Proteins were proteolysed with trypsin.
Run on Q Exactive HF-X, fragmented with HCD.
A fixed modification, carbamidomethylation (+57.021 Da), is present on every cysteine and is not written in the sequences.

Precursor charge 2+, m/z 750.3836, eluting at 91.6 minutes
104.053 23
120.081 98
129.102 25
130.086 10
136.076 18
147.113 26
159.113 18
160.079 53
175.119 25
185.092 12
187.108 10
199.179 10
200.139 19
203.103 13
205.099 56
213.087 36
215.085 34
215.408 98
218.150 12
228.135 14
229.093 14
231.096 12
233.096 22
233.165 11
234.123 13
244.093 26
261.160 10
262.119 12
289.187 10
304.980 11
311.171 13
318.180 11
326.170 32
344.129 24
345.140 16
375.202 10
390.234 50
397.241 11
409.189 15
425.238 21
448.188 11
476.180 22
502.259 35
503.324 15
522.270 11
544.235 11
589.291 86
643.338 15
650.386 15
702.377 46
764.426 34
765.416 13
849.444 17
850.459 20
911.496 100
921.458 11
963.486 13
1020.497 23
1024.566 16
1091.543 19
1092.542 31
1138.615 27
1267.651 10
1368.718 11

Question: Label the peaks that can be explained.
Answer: 147.113: y1, 218.150: y2, 289.187: y3, 390.234: y4, 503.324: y5, 650.386: y6, 764.426: y7, 911.496: y8, 1024.566: y9, 1138.615: y10, 1267.651: y11, 1368.718: y12, 233.096: b2, 476.180: b4, 129.102: y1-18, 130.086: y1-17, 200.139: y2-18, 215.085: b2-18, 344.129: b3-18, 205.099: a2, 448.188: a4, 345.140: int TEN, 375.202: int NIF, 409.189: int FNF, 522.270: int IFNF, 104.053: imm. M, 120.081: imm. F

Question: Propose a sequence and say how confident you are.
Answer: MTENIFNFLTAAK
Confidence: 99%
Other candidates: none in contention

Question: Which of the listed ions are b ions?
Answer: b2 and b4.

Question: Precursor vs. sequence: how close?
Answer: By calculation the m/z is 750.3818, which means an error of +2.4 ppm.

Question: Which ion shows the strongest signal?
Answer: m/z 911.496 is y8: the last 8 residues (FNFLTAAK), charge 1+.